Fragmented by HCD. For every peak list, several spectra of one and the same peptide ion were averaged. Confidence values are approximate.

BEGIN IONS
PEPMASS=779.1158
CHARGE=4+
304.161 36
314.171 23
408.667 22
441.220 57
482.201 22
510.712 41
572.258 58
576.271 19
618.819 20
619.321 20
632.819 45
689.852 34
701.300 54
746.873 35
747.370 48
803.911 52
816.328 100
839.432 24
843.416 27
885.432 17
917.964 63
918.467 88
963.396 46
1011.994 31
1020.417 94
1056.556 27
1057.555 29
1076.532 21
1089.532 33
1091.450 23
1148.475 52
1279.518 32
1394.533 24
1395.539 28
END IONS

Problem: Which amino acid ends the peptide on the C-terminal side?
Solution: Residue: arginine (R).

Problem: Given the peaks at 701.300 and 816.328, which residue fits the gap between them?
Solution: The gap amounts to 115.028; the matching residue is aspartate (D) at residue mass 115.027.

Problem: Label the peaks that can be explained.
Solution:
304.161 y2 +ER
441.220 y3 +H
572.258 y4 +M
701.300 y5 +E
816.328 y6 +D
408.667 y6++
963.396 y7 +F
482.201 y7++
1020.417 y8 +G
510.712 y8++
1091.450 y9 +A
1148.475 y10 +G
1279.518 y11 +M
1394.533 y12 +D
1056.556 b10
747.370 b14++
803.911 b15++ +I
917.964 b17++ +LD
1011.994 b19++ +MG
918.467 b17++ isotope
1057.555 b10 isotope
1395.539 y12 isotope

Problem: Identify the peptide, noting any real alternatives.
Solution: GTAIDLTLRDEHGNILDMGAGFDEMHER
Estimated probability: 99%

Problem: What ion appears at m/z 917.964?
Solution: The signal at m/z 917.964 corresponds to b17++, namely the first 17 residues (GTAIDLTLRDEHGNILD), charge 2+.